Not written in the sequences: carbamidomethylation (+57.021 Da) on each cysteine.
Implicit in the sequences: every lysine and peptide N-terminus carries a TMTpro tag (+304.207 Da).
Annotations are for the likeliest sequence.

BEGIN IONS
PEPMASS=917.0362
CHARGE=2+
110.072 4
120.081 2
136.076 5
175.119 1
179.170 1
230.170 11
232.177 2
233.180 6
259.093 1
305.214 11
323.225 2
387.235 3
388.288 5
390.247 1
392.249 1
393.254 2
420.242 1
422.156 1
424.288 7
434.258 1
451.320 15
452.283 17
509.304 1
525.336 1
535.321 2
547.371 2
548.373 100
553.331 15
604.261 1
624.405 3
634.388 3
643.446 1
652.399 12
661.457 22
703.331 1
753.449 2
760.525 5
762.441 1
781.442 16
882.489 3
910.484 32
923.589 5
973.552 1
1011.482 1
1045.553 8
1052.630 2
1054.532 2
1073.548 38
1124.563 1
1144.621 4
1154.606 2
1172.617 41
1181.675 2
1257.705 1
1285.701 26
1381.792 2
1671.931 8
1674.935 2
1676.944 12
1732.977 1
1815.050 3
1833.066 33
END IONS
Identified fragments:
y1	451.320
y2	548.373
y3	661.457
y4	760.525
y5	923.589
y6	1052.630
y7	1181.675
y9	1381.792
b1	452.283
b2	553.331
b3	652.399
b4	781.442
b5	910.484
b6	1073.548
b7	1172.617
b8	1285.701
y3-H2O	643.446
b2-H2O	535.321
b3-H2O	634.388
b7-H2O	1154.606
a1	424.288
a2	525.336
a3	624.405
a4	753.449
a5	882.489
a6	1045.553
a7	1144.621
a8	1257.705
precursor	1833.066
int EE	259.093
int EEY	422.156
imm F	120.081
imm Y	136.076
tag ion	305.214
Match: FTVEEYVLPK
Reliability: 99%
Modifications: only the fixed ones
Calculated monoisotopic mass: 1832.0581 Da
Explained intensity: 85%
Protein match: Alpha-2-macroglobulin-like protein 1 (LOC103063139, A0A9F5J6T7)
Position in protein: 222-231
Species: Python bivittatus
Measured neutral mass: 1832.058 Da
Residues whose order the peaks leave open: none

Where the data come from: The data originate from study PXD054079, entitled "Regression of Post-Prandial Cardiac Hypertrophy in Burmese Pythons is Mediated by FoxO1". The sample derives from Python bivittatus. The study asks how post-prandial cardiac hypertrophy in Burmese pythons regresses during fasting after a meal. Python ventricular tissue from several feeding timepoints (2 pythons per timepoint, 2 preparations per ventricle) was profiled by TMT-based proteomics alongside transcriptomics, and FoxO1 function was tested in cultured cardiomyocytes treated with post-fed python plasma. Experimental condition: material: heart ventricle tissue; mixed: pooled feeding timepoints (TMT multiplex). The digesting enzyme was trypsin. The spectra were recorded on Q Exactive HF-X. Processing: isotope clusters collapsed and converted to charge 1; other peaks left as measured.